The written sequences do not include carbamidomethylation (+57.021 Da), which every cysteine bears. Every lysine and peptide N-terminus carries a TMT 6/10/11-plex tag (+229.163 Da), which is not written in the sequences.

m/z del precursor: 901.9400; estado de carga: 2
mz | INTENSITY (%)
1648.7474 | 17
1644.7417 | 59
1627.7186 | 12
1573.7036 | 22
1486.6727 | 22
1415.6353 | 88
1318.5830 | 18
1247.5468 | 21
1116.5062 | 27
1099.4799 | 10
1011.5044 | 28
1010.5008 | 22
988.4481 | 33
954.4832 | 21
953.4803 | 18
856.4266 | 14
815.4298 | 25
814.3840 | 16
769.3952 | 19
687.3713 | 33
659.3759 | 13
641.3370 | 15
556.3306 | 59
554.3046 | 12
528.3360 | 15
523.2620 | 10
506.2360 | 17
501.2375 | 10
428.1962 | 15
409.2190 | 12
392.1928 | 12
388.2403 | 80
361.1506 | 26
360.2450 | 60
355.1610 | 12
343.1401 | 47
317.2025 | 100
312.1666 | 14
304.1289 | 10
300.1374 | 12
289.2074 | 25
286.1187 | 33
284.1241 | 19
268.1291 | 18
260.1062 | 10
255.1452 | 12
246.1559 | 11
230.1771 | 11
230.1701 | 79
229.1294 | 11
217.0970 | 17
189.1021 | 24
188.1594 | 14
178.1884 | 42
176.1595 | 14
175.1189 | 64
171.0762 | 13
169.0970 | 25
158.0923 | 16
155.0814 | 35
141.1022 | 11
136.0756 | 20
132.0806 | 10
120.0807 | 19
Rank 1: SAPAMQSSGSFNYAR (confident, 99%)
Mods: only the fixed ones
Formula: C74[13C]4H120N21[15N]O25S
Precursor mass error: +1.9 ppm
Cleavages seen: 11 of 14
Source protein: Palladin (PALLD, Q8WX93)
Location: 719-733
Peak assignments:
175.1189 y(1)
246.1559 y(2)
409.2190 y(3)
523.2620 y(4)
814.3840 y(7)
988.4481 y(9)
1116.5062 y(10)
1247.5468 y(11)
1318.5830 y(12)
1415.6353 y(13)
1486.6727 y(14)
317.2025 b(1)
388.2403 b(2)
556.3306 b(4)
687.3713 b(5)
815.4298 b(6)
158.0923 y(1)-NH3
229.1294 y(2)-NH3
392.1928 y(3)-NH3
506.2360 y(4)-NH3
1099.4799 y(10)-NH3
289.2074 a(1)
360.2450 a(2)
528.3360 a(4)
659.3759 a(5)
141.1022 AP-CO internal
169.0970 AP internal
260.1062 MQ internal
300.1374 PAM internal
428.1962 PAMQ internal
120.0807 Imm-F
136.0756 Imm-Y
230.1701 tag ion

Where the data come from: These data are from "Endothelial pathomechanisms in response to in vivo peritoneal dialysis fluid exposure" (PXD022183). The origin of the sample is Homo sapiens. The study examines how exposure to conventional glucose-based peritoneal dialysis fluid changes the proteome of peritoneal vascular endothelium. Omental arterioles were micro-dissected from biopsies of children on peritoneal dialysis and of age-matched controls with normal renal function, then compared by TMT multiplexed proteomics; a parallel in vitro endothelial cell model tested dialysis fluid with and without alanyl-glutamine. Enzymatic digestion was performed using trypsin. MS2 spectra: HCD, acquired on Q Exactive.